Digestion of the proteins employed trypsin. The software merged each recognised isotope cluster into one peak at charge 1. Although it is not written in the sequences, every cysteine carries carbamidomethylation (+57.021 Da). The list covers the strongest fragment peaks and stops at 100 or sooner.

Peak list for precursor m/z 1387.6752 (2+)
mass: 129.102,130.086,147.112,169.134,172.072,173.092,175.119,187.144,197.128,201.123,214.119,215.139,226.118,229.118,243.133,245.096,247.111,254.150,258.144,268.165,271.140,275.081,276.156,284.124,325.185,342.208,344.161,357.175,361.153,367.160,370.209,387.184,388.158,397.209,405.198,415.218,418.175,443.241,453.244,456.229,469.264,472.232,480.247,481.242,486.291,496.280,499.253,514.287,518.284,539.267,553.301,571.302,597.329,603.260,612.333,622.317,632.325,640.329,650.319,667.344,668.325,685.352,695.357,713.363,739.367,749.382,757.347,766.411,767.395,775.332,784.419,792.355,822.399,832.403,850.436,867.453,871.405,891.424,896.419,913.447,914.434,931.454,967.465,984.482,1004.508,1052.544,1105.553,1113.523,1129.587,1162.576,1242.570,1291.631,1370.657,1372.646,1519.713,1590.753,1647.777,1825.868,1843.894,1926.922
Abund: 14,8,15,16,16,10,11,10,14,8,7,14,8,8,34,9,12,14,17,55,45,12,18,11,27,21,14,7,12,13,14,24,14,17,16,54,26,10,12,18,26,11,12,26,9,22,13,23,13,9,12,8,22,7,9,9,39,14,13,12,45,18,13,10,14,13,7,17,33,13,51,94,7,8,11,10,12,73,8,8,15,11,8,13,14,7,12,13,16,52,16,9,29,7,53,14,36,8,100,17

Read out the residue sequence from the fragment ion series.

The precursor sits at m/z 1387.6752 with charge 2+, so the neutral mass is 2773.336 Da.

y-ion series, C-terminus onward, starting at 19.018 (water plus a proton):
y1 147.112: +128.094 = K
y2 276.156: +129.044 = E
y3 405.198: +129.042 = E
y4 518.284: +113.086 = L/I
y5 632.325: +114.041 = N
y6 792.355: +160.030 = C(+57.02)
y7 891.424: +99.069 = V
y8 1004.508: +113.084 = L/I
y9 1105.553: +101.045 = T
y10 1162.576: +57.023 = G
y11 1291.631: +129.055 = E
y13 1519.713: +228.082 = a gap, perhaps M + P, or N + N
y14 1590.753: +71.040 = A
y15 1647.777: +57.024 = G
y17 1843.894: +196.117 = a gap, perhaps P + V
From the last y ion up to MH+: 930.45 = a stretch that the mass alone does not identify

b ladder, starting at 1.007 for a proton, read from the N-terminus:
b2 173.092: +172.085 = a gap, perhaps A + T
b4 415.218: +242.126 = a gap, perhaps E + L/I, or K + N
b5 514.287: +99.069 = V
b7 685.352: +171.065 = a gap, perhaps G + N
b8 784.419: +99.067 = V
b9 931.454: +147.035 = M(+15.99)

These singly charged ions give only part of the sequence: (172.085 Da)(242.126 Da)V(171.065 Da)VM(+15.99)(196.117 Da)GA(228.082 Da)EGTLVCNLEEK. Any L could be I.

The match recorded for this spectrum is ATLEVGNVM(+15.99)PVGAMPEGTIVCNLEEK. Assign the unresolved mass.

172.085 Da is AT, whose residues add up to 172.085.
242.126 Da is LE, whose residues add up to 242.127.
171.065 Da is GN, whose residues add up to 171.064.
196.117 Da is PV, whose residues add up to 196.121.
228.082 Da is MP, whose residues add up to 228.093.
Its calculated mass is 2773.334 Da, and the precursor gives 2773.336.

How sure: near certain, 99%
Interpreted peaks:
129.10: y1-H2O
130.09: y1-NH3
147.11: y1
169.13: int. PV-CO
172.07: int. GN
173.09: b2
187.14: int. TL-CO
197.13: int. PV
201.12: int. EV-CO
214.12: int. NV
215.14: int. TL
229.12: int. EV
243.13: int. LE
245.10: int. M(+15.99)P
247.11: int. VM(+15.99)
254.15: int. PVG
258.14: y2-H2O
268.17: b3-H2O
271.14: int. VGN
275.08: int. CN
276.16: y2
284.12: int. PEG
325.19: int. PVGA
344.16: int. VM(+15.99)P
357.18: int. NLE
361.15: int. NVM(+15.99)
370.21: int. VGNV
387.18: y3-H2O
397.21: b4-H2O
405.20: y3
415.22: b4
418.18: int. GNVM(+15.99)
456.23: int. PVGAM
486.29: a5
496.28: b5-H2O
514.29: b5
518.28: y4
553.30: b6-H2O
632.33: y5
667.34: b7-H2O
668.33: b7-NH3
685.35: b7
766.41: b8-H2O
767.40: b8-NH3
775.33: y6-NH3
784.42: b8
792.36: y6
867.45: b9-CH4SO
891.42: y7
913.45: b9-H2O
914.43: b9-NH3
931.45: b9
1004.51: y8
1105.55: y9
1162.58: y10
1291.63: y11
1370.66: y12-H2O
1519.71: y13
1590.75: y14
1647.78: y15
1825.87: y17-H2O
1843.89: y17
1926.92: y18-CH4SO